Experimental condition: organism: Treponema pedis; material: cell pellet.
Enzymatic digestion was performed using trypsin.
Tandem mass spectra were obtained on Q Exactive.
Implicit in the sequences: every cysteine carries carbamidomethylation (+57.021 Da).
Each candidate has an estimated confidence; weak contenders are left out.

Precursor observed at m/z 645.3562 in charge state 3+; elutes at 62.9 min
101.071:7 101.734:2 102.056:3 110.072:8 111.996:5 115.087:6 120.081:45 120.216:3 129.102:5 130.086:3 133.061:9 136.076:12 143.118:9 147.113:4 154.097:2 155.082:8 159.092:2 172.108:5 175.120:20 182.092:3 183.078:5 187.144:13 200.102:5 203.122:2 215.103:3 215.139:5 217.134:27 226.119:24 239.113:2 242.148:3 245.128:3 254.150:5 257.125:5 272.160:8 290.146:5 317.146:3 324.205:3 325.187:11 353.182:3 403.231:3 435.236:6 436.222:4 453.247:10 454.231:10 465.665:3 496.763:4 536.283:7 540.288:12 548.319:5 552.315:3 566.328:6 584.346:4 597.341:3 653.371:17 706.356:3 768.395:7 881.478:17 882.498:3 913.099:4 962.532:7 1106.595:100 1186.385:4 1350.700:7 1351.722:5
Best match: QAGITIPFPQLDIHIDR (prob. 99%)
Modified residues: none
Formula: C88H140N24O25
Precursor mass error: +2.4 ppm
Backbone bonds with an ion: 11 of 16
Source protein: MscS family small conductance mechanosenstiveion channel (tpn32, S6A0L1)
Neutral mass: 1933.047 Da
Stretches of unproven order: Q1-A2, I4-I6, P7-F8, P9-Q10
Annotation: 175.120 y1; 290.146 y2; 403.231 y3; 540.288 y4; 653.371 y5; 768.395 y6; 881.478 y7; 1106.595 y9; 1350.700 y11; 200.102 b2; 257.125 b3; 584.346 b6; 496.763 y8-NH3²⁺; 182.092 b2-H2O; 183.078 b2-NH3; 239.113 b3-H2O; 353.182 b4-NH3; 453.247 b5-H2O; 454.231 b5-NH3; 566.328 b6-H2O; 101.071 a1; 172.108 a2; 187.144 int IT-CO; 215.139 int IT; 217.134 int PF-CO; 226.119 int PQ; 242.148 int QL; 245.128 int PF; 254.150 int GIT-H2O; 272.160 int GIT; 110.072 H immonium; 120.081 F immonium